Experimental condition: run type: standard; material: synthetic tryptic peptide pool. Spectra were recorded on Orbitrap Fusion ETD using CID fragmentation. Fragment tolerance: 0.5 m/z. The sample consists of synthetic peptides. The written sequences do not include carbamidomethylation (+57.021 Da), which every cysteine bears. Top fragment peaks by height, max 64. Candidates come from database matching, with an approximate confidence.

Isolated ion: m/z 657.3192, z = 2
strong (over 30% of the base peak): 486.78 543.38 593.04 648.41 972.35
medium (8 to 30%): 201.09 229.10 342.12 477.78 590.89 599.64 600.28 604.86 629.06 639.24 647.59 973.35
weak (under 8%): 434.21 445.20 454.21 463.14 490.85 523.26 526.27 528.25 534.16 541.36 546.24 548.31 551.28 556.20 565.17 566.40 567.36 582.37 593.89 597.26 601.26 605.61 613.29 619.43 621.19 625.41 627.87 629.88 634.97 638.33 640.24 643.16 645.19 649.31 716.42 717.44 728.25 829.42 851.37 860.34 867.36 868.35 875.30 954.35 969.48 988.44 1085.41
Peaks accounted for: a2 201.09, b2 229.10, b3 342.12, y4-H2O 445.20, y4 463.14, y8-H2O^2+ 477.78, y8^2+ 486.78, y9^2+ 543.38, y10-H2O^2+ 590.89, y10^2+ 599.64, y5 600.28, y5 13C 601.26, b10^2+ 604.86, p-H2O^2+ 648.41, y6 728.25, b7 851.37, y7 875.30, y8-H2O 954.35, y8 972.35, y8 13C 973.35, b8 988.44, y9 1085.41
ID: DILPFQHHGYS (very high)
Formula: C61H84N16O17
Monoisotopic mass: 1312.6200 Da
Explained intensity: 63%
Bond coverage: 9 of 10
Precursor neutral mass: 1312.624 Da
Cleavage: one end was not made by the enzyme
Order not fixed by the main ion series: G9-Y10